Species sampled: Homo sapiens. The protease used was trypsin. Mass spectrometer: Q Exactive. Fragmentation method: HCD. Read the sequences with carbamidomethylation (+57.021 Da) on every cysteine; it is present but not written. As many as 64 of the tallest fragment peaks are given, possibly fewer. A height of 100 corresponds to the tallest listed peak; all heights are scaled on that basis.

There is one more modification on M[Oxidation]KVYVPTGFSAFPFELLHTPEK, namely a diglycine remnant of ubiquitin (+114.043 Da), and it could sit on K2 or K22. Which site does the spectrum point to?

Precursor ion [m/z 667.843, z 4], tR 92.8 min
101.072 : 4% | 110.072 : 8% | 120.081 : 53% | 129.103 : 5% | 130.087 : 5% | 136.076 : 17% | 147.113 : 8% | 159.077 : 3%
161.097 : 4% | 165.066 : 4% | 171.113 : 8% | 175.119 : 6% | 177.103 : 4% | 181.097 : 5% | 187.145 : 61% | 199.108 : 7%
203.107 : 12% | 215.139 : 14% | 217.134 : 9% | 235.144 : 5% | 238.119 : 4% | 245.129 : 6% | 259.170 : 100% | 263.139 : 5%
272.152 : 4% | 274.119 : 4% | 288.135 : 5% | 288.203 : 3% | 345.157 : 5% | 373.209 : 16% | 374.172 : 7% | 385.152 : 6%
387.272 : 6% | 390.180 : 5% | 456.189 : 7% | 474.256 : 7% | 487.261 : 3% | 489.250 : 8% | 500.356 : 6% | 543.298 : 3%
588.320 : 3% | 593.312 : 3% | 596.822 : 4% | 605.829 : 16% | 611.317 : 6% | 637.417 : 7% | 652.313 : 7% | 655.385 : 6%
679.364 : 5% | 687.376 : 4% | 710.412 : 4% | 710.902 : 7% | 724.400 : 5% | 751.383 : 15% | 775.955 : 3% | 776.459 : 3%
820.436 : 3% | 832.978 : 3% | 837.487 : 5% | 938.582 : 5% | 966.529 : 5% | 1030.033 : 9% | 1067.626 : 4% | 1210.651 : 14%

K2 is the site: M[Oxidation]K[GG]VYVPTGFSAFPFELLHTPEK. y3 at 373.209, y10++ at 605.829 and b5 at 751.383 can be matched with the modification on K2, but not with it on K22.

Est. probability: 0.99
Fragment annotation:
110.072  immonium H
120.081  immonium F
129.103  y1-H2O
130.087  y1-NH3
136.076  immonium Y
147.113  y1
245.129  b3++
373.209  y3
374.172  int(PFE)
390.180  b2
474.256  y4
489.250  b3
588.320  b4-CH4SO
596.822  y10-H2O++
605.829  y10++
611.317  y5
652.313  b4
679.364  y11++
724.400  y6
751.383  b5
837.487  y7
966.529  y8
1210.651  y10